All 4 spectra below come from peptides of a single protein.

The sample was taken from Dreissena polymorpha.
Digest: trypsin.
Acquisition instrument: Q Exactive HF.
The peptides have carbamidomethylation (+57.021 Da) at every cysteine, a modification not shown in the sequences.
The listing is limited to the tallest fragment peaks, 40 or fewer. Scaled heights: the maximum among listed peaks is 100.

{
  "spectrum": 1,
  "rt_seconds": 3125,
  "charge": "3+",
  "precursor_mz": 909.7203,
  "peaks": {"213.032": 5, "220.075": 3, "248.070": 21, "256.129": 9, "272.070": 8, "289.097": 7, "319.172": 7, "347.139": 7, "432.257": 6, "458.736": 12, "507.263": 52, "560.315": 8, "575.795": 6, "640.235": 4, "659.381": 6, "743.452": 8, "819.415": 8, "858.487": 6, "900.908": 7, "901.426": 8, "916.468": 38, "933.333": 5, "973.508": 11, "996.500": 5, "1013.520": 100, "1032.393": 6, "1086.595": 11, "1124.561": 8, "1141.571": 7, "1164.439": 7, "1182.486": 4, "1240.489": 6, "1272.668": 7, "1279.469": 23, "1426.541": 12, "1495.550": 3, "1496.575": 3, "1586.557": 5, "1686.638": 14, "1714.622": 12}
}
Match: SCVQCEREDDFCQPPCVQLGSR
Confidence: very high, 99%
Next best: -
Fragment assignments: y3 = 319.17, y4 = 432.26, y5 = 560.32, y6 = 659.38, y7 = 819.42, y8 = 916.47, y8^2+ = 458.74, y9 = 1013.52, y9^2+ = 507.26, y10 = 1141.57, b2 = 248.07, b3 = 347.14, b9 = 1164.44, b10 = 1279.47, b10^2+ = 640.24, b11 = 1426.54, b12 = 1586.56, b13 = 1714.62, y9-NH3 = 996.50, y10-NH3 = 1124.56, y19-NH3^2+ = 1182.49, b8-NH3 = 1032.39, a2 = 220.08, a13 = 1686.64, int QC = 289.10

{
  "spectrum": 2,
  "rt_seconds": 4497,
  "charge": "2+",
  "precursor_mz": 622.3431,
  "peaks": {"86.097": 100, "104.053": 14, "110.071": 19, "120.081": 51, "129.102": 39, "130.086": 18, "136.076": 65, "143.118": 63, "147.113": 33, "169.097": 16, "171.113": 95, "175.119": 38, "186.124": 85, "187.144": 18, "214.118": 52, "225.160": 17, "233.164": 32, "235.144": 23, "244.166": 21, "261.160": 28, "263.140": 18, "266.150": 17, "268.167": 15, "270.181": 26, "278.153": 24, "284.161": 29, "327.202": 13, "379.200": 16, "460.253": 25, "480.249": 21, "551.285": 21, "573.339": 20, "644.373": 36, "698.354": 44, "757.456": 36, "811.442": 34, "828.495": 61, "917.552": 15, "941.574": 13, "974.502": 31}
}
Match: VAVYLFATTMK
Confidence: very high, 99%
Next best: -
Fragment assignments: y1 = 147.11, y2 = 278.15, y3 = 379.20, y4 = 480.25, y5 = 551.29, y6 = 698.35, y7 = 811.44, y8 = 974.50, b2 = 171.11, b3 = 270.18, y1-H2O = 129.10, y1-NH3 = 130.09, a2 = 143.12, int LF-CO = 233.16, int VY-CO = 235.14, int LF = 261.16, int VY = 263.14, immonium L/I = 86.10, immonium M = 104.05, immonium F = 120.08, immonium Y = 136.08
Looks chimeric with: LSTIALALGVER/2 at m/z 621.87, with y1 = 175.12, y4 = 460.25, y5 = 573.34, y6 = 644.37, y7 = 757.46, y8 = 828.50, y9 = 941.57

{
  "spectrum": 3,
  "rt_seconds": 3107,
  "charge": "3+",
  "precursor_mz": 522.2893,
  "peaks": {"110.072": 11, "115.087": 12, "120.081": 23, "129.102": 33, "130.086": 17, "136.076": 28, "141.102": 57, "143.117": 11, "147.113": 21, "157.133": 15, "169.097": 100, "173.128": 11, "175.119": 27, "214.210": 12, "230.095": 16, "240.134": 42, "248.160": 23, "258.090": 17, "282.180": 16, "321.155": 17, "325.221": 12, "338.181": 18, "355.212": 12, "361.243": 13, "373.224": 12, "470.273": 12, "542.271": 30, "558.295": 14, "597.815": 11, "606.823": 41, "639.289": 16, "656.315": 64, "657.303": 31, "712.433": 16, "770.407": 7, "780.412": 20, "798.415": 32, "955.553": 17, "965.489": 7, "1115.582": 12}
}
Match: APALPCGSVHTILTK
Confidence: very high, 99%
Next best: -
Fragment assignments: y1 = 147.11, y2 = 248.16, y3 = 361.24, y6 = 712.43, y9 = 955.55, y10 = 1115.58, y10^2+ = 558.30, y11^2+ = 606.82, b2 = 169.10, b3 = 240.13, y1-H2O = 129.10, y1-NH3 = 130.09, y11-H2O^2+ = 597.82, a2 = 141.10, int PC-CO = 230.10, int PC = 258.09, int PAL = 282.18, immonium H = 110.07
Looks chimeric with: KPFPPGSSINGFYR/3 at m/z 522.94, with y1 = 175.12, y2 = 338.18, b3 = 373.22, b4 = 470.27, y4 = 542.27, y5 = 656.32, b8 = 798.42

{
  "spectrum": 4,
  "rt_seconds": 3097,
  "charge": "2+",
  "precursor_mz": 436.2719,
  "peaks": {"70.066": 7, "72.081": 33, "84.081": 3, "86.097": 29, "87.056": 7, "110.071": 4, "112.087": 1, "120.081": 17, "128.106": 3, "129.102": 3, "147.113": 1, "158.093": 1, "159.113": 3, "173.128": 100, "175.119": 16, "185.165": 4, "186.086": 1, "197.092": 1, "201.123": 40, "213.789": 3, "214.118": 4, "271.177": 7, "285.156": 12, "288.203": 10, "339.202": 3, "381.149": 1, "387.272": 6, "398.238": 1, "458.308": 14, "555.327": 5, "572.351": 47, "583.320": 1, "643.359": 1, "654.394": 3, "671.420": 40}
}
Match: SLVNAVIR
Confidence: very high, 99%
Next best: -
Fragment assignments: y1 = 175.12, y2 = 288.20, y3 = 387.27, y4 = 458.31, y5 = 572.35, y6 = 671.42, b2 = 201.12, y1-NH3 = 158.09, y2-NH3 = 271.18, y5-NH3 = 555.33, y6-NH3 = 654.39, a2 = 173.13, int NA = 186.09, int VN = 214.12, int VNA = 285.16, int LVNA = 398.24, immonium V = 72.08, immonium L/I = 86.10, immonium N = 87.06, immonium R-NH3 = 112.09

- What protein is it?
  C3/C5 convertase (DPMN_149288, A0A9D4FB33).

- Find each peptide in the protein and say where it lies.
  SCVQCEREDDFCQPPCVQLGSR (133-154), SLVNAVIR (219-226), VAVYLFATTMK (295-305), APALPCGSVHTILTK (452-466).

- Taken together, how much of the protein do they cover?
  56 of the 758 residues, or 7%.